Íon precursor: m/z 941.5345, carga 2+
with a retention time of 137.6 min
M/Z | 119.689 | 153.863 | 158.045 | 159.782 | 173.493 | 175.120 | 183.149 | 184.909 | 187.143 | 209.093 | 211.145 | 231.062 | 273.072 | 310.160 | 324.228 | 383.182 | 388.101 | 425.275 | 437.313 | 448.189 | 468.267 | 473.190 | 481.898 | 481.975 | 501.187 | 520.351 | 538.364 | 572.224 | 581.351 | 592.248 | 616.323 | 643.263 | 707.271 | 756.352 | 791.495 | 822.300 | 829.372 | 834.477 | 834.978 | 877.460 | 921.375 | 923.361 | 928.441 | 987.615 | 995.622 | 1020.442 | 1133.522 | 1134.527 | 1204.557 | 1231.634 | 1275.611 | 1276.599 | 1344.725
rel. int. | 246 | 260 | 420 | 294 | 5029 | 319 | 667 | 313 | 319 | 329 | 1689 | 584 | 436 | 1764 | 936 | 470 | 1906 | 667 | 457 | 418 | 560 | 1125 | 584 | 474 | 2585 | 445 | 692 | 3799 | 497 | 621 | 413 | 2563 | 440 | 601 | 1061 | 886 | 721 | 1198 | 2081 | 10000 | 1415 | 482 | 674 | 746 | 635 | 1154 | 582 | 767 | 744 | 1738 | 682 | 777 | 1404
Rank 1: LTPLILK[Biotin]PFGNSISR
Confidence: 0.40
Lower-ranked matches: nothing close
Ion assignments: 175.12 is y1; 187.14 is a2; 324.23 is int PLI; 425.28 is b4; 437.31 is int PLIL; 520.35 is b5-H2O; 538.36 is b5; 581.35 is int ILK[Biotin]; 616.32 is y9^2; 791.50 is int PLILK[Biotin]; 834.48 is y13^2; 834.98 is y13^2 M+1; 877.46 is y8; 987.62 is b7-H2O; 1231.63 is y9; 1344.73 is y10

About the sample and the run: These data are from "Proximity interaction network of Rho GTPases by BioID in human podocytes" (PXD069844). Taxonomy: Homo sapiens. Experimental condition: material: immortalized podocytes, streptavidin pulldown; treatment: BioID bait Rac1; genotype: wild type. Digestion of the proteins employed trypsin. The measurements were made on Orbitrap Fusion.